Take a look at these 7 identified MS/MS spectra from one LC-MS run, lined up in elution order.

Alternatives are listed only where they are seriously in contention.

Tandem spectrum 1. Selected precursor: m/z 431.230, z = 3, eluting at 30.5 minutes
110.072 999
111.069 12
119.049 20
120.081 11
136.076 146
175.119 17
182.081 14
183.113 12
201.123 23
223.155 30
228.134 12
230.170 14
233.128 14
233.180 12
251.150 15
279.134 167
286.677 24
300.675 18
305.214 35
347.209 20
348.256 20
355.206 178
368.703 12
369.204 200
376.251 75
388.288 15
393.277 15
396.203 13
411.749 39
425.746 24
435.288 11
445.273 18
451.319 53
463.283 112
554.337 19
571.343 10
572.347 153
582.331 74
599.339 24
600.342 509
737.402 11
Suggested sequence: (tmtpro)-ASHHIYPY (confidence 99%)
PTMs: a TMTpro tag on the N-terminus; Molecular formula: C55[13C]7H87N13[15N]2O15; Observed mass: 1290.668 Da
What each peak is:
immonium H	110.07
immonium Y	136.08
y1	182.08
internal-HI-CO	223.16
internal-HI	251.15
y2	279.13
b3(2+)	300.68
tag ion	305.21
a1	348.26
b4(2+)	369.20
b1	376.25
b5(2+)	425.75
a2	435.29
b2-H2O	445.27
b2	463.28
a3	572.35
b3-H2O	582.33
b3	600.34
b4	737.40

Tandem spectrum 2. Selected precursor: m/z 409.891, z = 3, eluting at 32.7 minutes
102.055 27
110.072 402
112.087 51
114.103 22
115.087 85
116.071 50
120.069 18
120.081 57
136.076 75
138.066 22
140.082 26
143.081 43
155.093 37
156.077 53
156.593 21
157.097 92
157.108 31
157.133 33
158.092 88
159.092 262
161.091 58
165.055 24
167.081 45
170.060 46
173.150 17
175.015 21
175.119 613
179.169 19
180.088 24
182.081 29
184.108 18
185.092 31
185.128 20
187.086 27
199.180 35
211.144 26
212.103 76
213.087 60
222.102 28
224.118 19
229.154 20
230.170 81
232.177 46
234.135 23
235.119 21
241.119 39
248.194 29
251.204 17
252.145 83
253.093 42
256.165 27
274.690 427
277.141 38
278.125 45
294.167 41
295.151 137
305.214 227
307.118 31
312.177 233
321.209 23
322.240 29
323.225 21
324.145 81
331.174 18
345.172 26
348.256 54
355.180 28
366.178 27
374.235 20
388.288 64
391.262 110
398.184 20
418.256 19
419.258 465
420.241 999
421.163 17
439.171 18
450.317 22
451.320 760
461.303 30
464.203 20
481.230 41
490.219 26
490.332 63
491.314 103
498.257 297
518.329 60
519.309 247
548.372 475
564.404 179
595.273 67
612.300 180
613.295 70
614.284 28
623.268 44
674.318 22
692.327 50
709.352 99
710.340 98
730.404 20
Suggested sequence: (tmtpro)-N(deam)VPNWHR (confidence 98%)
PTMs: a TMTpro tag on the N-terminus and deamidation on N1; Molecular formula: C49[13C]7H83N15[15N]2O14; Observed mass: 1226.651 Da
What each peak is:
immonium H	110.07
immonium R-NH3	112.09
y2(2+)	156.59
y1-H2O	157.11
y1-NH3	158.09
immonium W	159.09
y1	175.12
internal-PN-CO	184.11
internal-PN	212.10
y3-NH3(2+)	241.12
y2-H2O	294.17
y2-NH3	295.15
tag ion	305.21
y2	312.18
internal-WH	324.15
y5(2+)	355.18
internal-PNW	398.18
b1	420.24
y3-NH3	481.23
a2	491.31
y3	498.26
b2	519.31
y4-NH3	595.27
y4	612.30
y5-NH3	692.33
y5	709.35
b4	730.40

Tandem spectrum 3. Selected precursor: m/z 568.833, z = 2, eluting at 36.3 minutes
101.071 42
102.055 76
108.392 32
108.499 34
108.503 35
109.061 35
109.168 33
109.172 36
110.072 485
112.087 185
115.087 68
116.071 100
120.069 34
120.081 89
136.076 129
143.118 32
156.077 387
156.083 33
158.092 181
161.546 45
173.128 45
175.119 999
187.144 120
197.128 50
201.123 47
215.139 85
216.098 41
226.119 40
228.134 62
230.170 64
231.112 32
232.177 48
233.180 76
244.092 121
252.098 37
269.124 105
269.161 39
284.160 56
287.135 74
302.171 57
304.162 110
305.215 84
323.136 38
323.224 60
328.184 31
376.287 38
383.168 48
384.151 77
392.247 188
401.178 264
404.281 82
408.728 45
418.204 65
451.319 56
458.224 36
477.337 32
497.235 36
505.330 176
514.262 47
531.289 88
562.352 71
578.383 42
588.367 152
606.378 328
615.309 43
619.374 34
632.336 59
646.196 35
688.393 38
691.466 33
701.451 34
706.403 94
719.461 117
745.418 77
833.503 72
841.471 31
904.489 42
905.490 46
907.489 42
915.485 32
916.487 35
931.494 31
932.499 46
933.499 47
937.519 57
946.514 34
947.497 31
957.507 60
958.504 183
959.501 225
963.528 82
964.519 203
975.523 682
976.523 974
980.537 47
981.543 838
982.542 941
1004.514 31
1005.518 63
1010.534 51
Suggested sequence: (tmtpro)-SLTLNER (confidence 99%)
PTMs: a TMTpro tag on the N-terminus; Molecular formula: C42[13C]7H86N12[15N]2O16; Observed mass: 1135.651 Da
What each peak is:
immonium E	102.06
immonium R-NH3	112.09
y1-NH3	158.09
y1	175.12
y2-NH3	287.14
y2	304.16
tag ion	305.22
b1	392.25
y3-NH3	401.18
y3	418.20
internal-TLNE	458.22
a2	477.34
b2	505.33
y4-NH3	514.26
y4	531.29
a3	578.38
b3-H2O	588.37
b3	606.38
y5-NH3	615.31
y5	632.34
a4	691.47
b4-H2O	701.45
b4	719.46
y6	745.42
b5	833.50

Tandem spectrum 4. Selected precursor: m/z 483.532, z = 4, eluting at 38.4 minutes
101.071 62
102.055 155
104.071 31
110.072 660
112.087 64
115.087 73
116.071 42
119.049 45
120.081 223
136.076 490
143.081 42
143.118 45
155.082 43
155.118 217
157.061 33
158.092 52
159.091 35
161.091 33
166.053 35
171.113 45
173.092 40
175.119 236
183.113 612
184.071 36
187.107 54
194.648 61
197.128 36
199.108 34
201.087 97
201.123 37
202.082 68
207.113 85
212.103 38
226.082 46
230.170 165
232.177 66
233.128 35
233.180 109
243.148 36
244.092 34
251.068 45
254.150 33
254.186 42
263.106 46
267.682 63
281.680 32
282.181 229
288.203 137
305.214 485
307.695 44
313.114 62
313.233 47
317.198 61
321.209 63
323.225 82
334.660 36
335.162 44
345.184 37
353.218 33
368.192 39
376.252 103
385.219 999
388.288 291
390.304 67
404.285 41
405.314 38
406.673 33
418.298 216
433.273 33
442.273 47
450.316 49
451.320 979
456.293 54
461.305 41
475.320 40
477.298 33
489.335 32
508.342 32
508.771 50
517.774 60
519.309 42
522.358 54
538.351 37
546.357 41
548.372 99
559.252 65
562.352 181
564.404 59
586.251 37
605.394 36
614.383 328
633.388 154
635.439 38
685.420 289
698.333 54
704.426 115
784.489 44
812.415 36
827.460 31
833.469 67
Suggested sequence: K(tmtpro)EAAENSLVAYK(tmtpro) (confidence 95%)
PTMs: a TMTpro tag on K1 and a TMTpro tag on K12; Molecular formula: C74[13C]14H145N17[15N]4O26; Observed mass: 1930.099 Da
What each peak is:
immonium E	102.06
immonium Y	136.08
b2(2+)	281.68
tag ion	305.21
y2(2+)	307.70
b3(2+)	317.20
a1	405.31
y1	451.32
b7-H2O(2+)	508.77
b7(2+)	517.77
b2	562.35
a3	605.39
y2	614.38
b3	633.39
y3	685.42
b4	704.43
y4	784.49
b5	833.47

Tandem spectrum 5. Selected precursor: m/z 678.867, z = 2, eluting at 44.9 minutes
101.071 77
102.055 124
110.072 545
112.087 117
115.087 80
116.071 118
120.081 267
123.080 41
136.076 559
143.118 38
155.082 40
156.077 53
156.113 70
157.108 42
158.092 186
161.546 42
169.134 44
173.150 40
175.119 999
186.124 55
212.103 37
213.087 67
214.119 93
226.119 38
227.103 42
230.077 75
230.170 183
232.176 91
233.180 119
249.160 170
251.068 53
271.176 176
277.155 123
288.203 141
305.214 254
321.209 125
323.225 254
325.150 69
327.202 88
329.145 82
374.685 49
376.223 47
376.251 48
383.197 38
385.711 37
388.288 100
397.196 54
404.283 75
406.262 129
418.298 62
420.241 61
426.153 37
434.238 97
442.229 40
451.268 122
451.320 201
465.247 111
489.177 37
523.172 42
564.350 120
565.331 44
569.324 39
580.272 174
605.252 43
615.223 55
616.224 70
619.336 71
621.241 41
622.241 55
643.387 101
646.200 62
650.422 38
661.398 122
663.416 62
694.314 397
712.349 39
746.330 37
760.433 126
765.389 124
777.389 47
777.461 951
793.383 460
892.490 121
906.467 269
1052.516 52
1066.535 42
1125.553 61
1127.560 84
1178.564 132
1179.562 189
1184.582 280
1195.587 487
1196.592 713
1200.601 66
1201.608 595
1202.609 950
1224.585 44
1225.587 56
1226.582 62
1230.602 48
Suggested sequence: (tmtpro)-C(cam)N(deam)NVLYIR (confidence 99%)
PTMs: a TMTpro tag on the N-terminus, carbamidomethylation on C1 and deamidation on N2; Molecular formula: C53[13C]7H98N14[15N]2O17S; Observed mass: 1355.719 Da
What each peak is:
immonium R-NH3	112.09
immonium Y	136.08
y1-H2O	157.11
y1-NH3	158.09
y1	175.12
y2-NH3	271.18
y2	288.20
tag ion	305.21
internal-NVL	327.20
internal-N(deam)NV	329.15
internal-VLY	376.22
y3-NH3	434.24
internal-N(deam)NVL	442.23
y3	451.27
b1	465.25
y4	564.35
b2	580.27
y5	663.42
b3	694.31
y6-NH3	760.43
a4	765.39
y6	777.46
b4	793.38
y7	892.49
b5	906.47

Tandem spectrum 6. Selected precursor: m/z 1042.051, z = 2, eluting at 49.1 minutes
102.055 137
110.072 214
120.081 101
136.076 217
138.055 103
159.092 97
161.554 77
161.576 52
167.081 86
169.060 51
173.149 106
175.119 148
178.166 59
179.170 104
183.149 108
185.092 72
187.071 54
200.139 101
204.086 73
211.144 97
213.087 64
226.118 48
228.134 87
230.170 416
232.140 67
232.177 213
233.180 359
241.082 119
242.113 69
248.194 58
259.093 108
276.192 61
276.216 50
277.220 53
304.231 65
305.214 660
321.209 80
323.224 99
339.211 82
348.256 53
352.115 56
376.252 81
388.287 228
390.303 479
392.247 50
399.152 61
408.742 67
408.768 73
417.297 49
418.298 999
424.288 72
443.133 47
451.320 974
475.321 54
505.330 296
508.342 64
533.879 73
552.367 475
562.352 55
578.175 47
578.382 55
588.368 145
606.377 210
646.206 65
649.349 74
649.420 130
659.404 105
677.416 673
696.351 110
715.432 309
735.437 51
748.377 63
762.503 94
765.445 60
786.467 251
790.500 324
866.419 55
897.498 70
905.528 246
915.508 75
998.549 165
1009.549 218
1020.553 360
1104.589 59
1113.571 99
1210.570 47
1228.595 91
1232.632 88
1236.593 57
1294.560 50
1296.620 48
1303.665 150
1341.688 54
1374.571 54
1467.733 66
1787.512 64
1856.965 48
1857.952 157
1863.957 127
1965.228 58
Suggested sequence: (tmtpro)-ISTAIDDM(ox)EAYTK(tmtpro) selected as M+1 (confidence 99%)
PTMs: a TMTpro tag on the N-terminus, oxidation on M8 and a TMTpro tag on K13; Molecular formula: C78[13C]14H150N16[15N]4O31S; Observed mass: 2082.087 Da (M+1 peak)
What each peak is:
immonium E	102.06
immonium Y	136.08
tag ion	305.21
a1	390.30
b1	418.30
y1	451.32
b2	505.33
y2	552.37
a3	578.38
b3-H2O	588.37
b3	606.38
a4	649.42
b4-H2O	659.40
b4	677.42
y3	715.43
a5	762.50
y4	786.47
b5	790.50
y5-H2O	897.50
b6	905.53
y5	915.51
y6-CH4SO	998.55
precursor-CH4SO(2+)	1009.55
b7	1020.55
y7-CH4SO	1113.57
y8-CH4SO	1228.60
b9-CH4SO	1232.63
b9	1296.62
b10-CH4SO	1303.67
y9-CH4SO	1341.69

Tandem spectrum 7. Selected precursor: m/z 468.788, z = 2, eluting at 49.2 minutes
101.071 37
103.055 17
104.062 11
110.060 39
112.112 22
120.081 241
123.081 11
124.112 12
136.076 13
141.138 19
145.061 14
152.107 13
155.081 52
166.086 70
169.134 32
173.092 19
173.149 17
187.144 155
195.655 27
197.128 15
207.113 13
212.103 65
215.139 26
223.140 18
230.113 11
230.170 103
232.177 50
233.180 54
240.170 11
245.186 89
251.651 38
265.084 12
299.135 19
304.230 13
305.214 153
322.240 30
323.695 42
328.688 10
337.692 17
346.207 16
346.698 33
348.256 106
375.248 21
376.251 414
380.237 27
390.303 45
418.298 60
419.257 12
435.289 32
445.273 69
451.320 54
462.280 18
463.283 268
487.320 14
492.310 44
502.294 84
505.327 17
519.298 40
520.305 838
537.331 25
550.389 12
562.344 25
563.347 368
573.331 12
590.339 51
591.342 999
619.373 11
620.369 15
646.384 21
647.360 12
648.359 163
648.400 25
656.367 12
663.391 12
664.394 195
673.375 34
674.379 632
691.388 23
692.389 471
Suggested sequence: (tmtpro)-ASGATIL (confidence 90%)
PTMs: a TMTpro tag on the N-terminus; Molecular formula: C35[13C]7H74N8[15N]2O13; Observed mass: 935.561 Da
What each peak is:
internal-SG	145.06
internal-AT-H2O	155.08
internal-AT	173.09
internal-TI-CO	187.14
internal-TI-H2O	197.13
internal-GAT-H2O	212.10
internal-TI	215.14
internal-GAT	230.11
y2	245.19
tag ion	305.21
a1	348.26
b1	376.25
a2	435.29
b2-H2O	445.27
b2	463.28
a3	492.31
b3-H2O	502.29
b3	520.31
a4	563.35
b4-H2O	573.33
b4	591.34
a5	664.39
b5-H2O	674.38
b5	692.39

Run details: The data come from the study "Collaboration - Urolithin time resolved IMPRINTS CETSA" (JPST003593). Derived from Homo sapiens. Time-resolved IMPRINTS-CETSA was used to profile changes in protein thermal stability and abundance in HEK293 cells treated with urolithin. Cells from three biological replicates treated with DMSO or urolithin for 30 min, 2 h, 6 h and 12 h were heated and multiplexed with TMT16 labels, and each multiplex was fractionated before LC-MS. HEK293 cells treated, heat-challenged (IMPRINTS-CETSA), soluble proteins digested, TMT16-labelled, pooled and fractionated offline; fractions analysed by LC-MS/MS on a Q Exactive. Sample details: strain: HEK293; material: cells; fraction: 8. Protein digestion was performed with trypsin. MS2 spectra: HCD, acquired on Q Exactive.